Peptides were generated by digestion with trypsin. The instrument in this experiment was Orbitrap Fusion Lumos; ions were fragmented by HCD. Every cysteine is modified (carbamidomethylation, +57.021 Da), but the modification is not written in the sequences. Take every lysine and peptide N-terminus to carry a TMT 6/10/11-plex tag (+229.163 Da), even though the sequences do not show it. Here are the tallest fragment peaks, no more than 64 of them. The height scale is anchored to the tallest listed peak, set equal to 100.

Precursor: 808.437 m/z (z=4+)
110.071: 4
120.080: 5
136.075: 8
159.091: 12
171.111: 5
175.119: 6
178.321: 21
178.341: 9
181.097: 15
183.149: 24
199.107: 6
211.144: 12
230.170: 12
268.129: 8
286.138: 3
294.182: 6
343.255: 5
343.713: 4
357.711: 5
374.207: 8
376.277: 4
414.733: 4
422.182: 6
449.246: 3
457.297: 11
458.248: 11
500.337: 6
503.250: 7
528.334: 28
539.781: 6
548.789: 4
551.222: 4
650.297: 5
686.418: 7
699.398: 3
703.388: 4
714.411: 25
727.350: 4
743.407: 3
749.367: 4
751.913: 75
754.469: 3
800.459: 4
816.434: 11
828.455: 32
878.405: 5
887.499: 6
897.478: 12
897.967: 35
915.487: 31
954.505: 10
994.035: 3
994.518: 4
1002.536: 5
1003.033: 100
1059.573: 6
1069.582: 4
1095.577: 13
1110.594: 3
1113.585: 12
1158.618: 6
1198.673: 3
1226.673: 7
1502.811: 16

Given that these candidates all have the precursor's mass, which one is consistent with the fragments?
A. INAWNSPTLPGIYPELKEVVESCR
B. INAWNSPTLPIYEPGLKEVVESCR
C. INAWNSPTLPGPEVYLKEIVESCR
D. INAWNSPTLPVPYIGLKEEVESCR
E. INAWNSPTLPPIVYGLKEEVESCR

B - INAWNSPTLPIYEPGLKEVVESCR. For the b and y ions, the match counts are 18 for A, 23 for B, 16 for C, 16 for D and 16 for E.

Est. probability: 99%
Annotated peaks: 1003.033: y_15++; 751.913: y_11++; 897.967: y_13++; 828.455: b_5; 915.487: b_6; 528.334: b_3; 714.411: b_4; 183.149: internal-LP-CO; 1502.811: y_11; 181.097: internal-PT-H2O; 1095.577: b_8-H2O; 211.144: internal-LP; 1113.585: b_8; 159.091: Imm-W; 897.478: b_6-H2O; 230.170: whole tag; 816.434: y_12++; 457.297: b_2; 954.505: y_14++; 136.075: Imm-Y; 374.207: internal-PIY; 268.129: internal-SPT-H2O; 686.418: a_4; 503.250: internal-PIYE; 1226.673: b_9; 1059.573: y_16++; 887.499: a_6; 175.119: y_1; 422.182: y_3; 199.107: internal-PT; 1158.618: y_18++; 500.337: a_3; 650.297: y_5; 343.255: b_1; 171.111: internal-GL; 878.405: y_7; 749.367: y_6; 994.518: b_7-H2O; 703.388: y_10++; 800.459: a_5; 551.222: y_4; 286.138: internal-SPT; 994.035: y_15-H2O++; 1198.673: a_9; 743.407: y_11-NH3++; 754.469: internal-PGLKE